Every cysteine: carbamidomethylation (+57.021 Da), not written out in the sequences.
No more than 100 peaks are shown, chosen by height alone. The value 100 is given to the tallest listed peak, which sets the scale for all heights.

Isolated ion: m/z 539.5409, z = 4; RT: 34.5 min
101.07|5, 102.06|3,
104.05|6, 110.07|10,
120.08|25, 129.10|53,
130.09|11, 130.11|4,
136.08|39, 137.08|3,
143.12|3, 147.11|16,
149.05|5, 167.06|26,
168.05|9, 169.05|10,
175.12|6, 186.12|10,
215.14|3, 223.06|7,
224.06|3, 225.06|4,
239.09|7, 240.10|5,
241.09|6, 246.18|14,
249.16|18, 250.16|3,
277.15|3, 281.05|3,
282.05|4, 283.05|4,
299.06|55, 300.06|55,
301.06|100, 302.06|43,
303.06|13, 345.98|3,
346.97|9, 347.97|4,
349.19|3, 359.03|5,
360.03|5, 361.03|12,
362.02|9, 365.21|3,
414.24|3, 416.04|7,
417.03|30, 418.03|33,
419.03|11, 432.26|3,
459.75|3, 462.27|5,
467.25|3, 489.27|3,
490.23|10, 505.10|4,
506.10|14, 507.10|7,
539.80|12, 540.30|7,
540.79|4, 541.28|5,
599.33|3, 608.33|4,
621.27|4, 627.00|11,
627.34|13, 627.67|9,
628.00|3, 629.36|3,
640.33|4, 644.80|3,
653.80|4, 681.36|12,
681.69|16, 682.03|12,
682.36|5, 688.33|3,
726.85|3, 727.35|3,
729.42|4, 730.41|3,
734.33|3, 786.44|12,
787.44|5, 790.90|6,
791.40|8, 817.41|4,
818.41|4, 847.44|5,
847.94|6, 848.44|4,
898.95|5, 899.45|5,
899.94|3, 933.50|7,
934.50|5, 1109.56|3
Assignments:
147.11	y1+ +K
246.18	y2+ +V
365.21	y6++
786.44	y7+ +G
933.50	y8+ +F
467.25	y8++
726.85	y12++
790.90	y13++ +K
847.44	y14++ +L
627.00	y16+++ +GK
681.36	y17+++ +Y
277.15	b2+ +IY
462.27	b4+ +GK
129.10	y1-H2O+
130.09	y1-NH3+
249.16	a2+
349.19	YGK internal
102.06	Imm-E
120.08	Imm-F
136.08	Imm-Y
130.11	y1-H2O+ iso1
137.08	Imm-Y iso1
250.16	a2+ iso1
627.34	y16+++ iso1
627.67	y16+++ iso2
628.00	y16+++ iso3
681.69	y17+++ iso1
682.03	y17+++ iso2
682.36	y17+++ iso3
727.35	y12++ iso1
787.44	y7+ iso1
791.40	y13++ iso1
847.94	y14++ iso1
848.44	y14++ iso2
934.50	y8+ iso1
Likeliest peptide: IYGKLKEENFFGPKEEVK
Confidence in the match: secure, 99%
Modified residues: none
Molecular formula: C101H155N23O29
Mass error: -0.7 ppm
Intensity explained: 35%
Taxon: Homo sapiens
Observed mass: 2154.134 Da
Order not fixed by the main ion series: G3-K4, E7-F10, P13-E16

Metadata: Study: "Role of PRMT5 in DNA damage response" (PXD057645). The analysed material came from Homo sapiens. The sample: treatment: untreated. Cleavage enzyme: trypsin. Spectra from Orbitrap Exploris 240, fragmentation method HCD.